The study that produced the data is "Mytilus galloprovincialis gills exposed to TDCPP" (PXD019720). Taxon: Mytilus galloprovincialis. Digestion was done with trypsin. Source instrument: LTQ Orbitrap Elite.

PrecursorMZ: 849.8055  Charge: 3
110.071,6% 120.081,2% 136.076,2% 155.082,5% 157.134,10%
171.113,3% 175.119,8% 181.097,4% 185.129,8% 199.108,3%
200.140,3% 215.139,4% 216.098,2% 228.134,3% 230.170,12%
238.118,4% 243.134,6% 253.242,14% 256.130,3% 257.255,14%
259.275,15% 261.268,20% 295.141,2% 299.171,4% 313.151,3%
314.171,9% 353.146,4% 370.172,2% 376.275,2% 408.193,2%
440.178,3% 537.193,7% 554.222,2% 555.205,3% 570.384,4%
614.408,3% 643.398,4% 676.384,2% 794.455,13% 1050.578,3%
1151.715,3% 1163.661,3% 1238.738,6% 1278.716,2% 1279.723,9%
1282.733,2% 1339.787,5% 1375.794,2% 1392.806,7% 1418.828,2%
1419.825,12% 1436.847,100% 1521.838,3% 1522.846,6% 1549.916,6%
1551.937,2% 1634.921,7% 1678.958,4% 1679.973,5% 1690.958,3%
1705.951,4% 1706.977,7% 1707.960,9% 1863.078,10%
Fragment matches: 175.119 y1 +R, 794.455 y6, 1151.715 y7 +K(+229.16), 1238.738 y8 +S, 1339.787 y9 +T, 1436.847 y10 +P, 1549.916 y11 +L, 1678.958 y12 +E, 1863.078 y14 +AI, 1418.828 y10-H2O, 1419.825 y10-NH3, 440.178 b5-H2O, 554.222 b6-H2O, 555.205 b6-NH3, 155.082 internal-GP, 157.134 internal-IA-CO, 171.113 internal-PT-CO, 181.097 internal-PT-H2O, 185.129 internal-IA, 199.108 internal-PT, 200.140 internal-NI-CO, 215.139 internal-IE-CO, 216.098 internal-TN, 228.134 internal-NI, 238.118 internal-GPT-H2O, 243.134 internal-IE, 256.130 internal-GPT, 295.141 internal-PTN-H2O, 299.171 internal-NIA, 313.151 internal-PTN, 314.171 internal-AIE, 370.172 internal-GPTN, 408.193 internal-PFY, 643.398 internal-PTSK(+229.16), 120.081 imm. F, 136.076 imm. Y, 230.170 tag ion, 1679.973 y12 M+1
Possible identities:
1) SDGPTNIAIELPTSK(+229.16)PFYLVR: 0.90
Elemental formula: C114[13C]4H188N27[15N]O34
Calculated mass: 2546.3947 Da
Error: -0.0 ppm
Matched intensity: 64%
Backbone bonds with an ion: 9 of 20
Precursor neutral mass: 2546.395 Da
Order not fixed by the main ion series: S1-I7, A8-I9, P16-V20